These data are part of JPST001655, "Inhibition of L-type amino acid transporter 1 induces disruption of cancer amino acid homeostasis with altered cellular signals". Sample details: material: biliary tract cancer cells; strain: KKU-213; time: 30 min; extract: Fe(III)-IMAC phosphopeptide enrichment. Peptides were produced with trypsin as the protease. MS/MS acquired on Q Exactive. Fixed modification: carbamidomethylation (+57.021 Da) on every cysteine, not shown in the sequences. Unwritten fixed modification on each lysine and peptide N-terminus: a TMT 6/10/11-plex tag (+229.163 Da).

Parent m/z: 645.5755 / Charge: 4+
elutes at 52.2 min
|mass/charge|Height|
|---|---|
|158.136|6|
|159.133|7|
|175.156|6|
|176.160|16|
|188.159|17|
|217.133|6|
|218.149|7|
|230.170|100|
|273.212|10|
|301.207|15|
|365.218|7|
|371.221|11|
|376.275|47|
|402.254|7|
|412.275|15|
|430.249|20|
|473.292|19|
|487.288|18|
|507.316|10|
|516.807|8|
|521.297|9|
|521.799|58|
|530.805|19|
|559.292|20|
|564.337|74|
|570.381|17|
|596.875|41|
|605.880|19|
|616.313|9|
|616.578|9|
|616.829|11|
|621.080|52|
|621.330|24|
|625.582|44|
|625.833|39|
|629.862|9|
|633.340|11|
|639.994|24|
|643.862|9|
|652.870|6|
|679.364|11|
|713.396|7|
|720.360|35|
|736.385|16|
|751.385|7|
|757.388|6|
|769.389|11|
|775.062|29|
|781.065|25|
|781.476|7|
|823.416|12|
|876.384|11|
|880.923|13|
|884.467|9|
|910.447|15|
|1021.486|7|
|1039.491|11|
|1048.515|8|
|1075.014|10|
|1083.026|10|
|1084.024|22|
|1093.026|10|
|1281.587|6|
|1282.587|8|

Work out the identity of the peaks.
376.28: y1+ +K
507.32: y2+ +M
564.34: y3+ +G
679.36: y4+ +D
736.39: y5+ +G
823.42: y6+ +S
910.45: y7+ +S
1039.49: y8+ +E
720.36: y11++ +PFR
301.21: b1+ +A
430.25: b2+ +E
559.29: b3+ +E
616.31: b4+ +G
487.29: b5++ +K
1021.49: y8-H2O+
521.80: b6-H3PO4++
643.86: b8-H3PO4++
273.21: a1+
402.25: a2+
621.08: precursor-H3PO4++++
769.39: int. KS(ph)PF
230.17: cleaved tag
621.33: precursor-H3PO4++++ iso1

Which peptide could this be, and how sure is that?
AEEGKS(ph)PFRESSGDGMK, 0.99

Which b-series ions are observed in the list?
b1, b2, b3, b4 and b5.

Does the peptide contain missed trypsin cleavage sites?
No cut occurred after K5 and R9, so the count is 2.

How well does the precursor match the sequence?
The theoretical m/z is 645.5750, which gives an error of +0.8 ppm.

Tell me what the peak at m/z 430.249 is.
m/z 430.249 corresponds to b2+, i.e. the first 2 residues (AE), charge 1+.